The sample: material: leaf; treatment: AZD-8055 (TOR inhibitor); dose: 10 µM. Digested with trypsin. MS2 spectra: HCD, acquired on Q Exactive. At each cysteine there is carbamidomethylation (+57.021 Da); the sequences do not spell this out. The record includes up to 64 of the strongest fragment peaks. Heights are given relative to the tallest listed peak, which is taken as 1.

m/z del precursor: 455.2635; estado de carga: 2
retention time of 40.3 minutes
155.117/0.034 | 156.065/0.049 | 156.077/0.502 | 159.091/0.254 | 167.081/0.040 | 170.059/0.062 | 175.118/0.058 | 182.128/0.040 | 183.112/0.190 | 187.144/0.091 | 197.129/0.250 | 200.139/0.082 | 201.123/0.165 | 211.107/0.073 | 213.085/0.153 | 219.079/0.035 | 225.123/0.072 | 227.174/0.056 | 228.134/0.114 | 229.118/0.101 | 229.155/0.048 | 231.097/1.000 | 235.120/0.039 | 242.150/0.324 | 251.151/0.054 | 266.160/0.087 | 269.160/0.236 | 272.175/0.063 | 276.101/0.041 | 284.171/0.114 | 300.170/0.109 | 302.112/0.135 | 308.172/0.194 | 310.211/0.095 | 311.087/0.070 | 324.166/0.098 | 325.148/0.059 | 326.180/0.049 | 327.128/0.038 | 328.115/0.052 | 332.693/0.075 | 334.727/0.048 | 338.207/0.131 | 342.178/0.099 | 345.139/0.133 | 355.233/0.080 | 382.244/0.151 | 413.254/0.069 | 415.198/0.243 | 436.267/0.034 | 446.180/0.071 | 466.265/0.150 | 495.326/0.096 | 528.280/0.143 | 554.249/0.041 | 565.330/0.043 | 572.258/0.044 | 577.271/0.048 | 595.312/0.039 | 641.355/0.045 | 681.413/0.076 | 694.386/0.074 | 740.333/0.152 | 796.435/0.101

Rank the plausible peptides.
IDWLLLH (confidence 0.99)

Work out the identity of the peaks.
y1 at 156.077 | imm(W) at 159.091 | a2 at 201.123 | b2-H2O at 211.107 | b2 at 229.118 | y2-H2O at 251.151 | y2 at 269.160 | y3 at 382.244 | internal-WLL at 413.254 | b3 at 415.198 | y4 at 495.326 | b4 at 528.280 | y5 at 681.413 | y6 at 796.435

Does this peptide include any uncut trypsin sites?
Zero.

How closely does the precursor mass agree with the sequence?
The m/z should be 455.2633 in theory, so the error is +0.5 ppm.